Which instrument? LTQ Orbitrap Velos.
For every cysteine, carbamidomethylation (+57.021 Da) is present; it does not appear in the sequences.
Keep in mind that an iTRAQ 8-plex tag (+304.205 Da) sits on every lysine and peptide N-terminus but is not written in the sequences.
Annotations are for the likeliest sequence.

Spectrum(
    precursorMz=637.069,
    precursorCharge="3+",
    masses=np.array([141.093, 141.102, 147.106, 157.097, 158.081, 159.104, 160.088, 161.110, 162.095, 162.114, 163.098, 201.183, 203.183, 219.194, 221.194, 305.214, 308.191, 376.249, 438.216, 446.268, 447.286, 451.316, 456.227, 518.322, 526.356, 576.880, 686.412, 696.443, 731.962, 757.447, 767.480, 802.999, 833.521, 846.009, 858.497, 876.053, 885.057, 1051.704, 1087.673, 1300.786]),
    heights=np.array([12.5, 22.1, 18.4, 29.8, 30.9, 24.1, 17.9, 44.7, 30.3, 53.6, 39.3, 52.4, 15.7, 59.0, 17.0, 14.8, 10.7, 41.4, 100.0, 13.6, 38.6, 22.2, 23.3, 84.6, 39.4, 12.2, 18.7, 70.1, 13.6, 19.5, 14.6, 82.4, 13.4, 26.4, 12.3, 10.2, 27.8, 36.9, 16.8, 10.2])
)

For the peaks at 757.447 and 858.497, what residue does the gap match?
The difference is 101.050, which corresponds to threonine (T), residue mass 101.048.

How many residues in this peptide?
11 residues.

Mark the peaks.
- 451.316: y1
- 1051.704: y4
- 526.356: y4 2+
- 576.880: y5 2+
- 696.443: y8 2+
- 731.962: y9 2+
- 767.480: y10 2+
- 376.249: b1
- 447.286: b2
- 518.322: b3
- 686.412: b5
- 757.447: b6
- 858.497: b7
- 305.214: cleaved tag

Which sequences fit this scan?
- AAAPAATPAKK: 99%

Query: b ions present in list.
b1, b2, b3, b5, b6 and b7.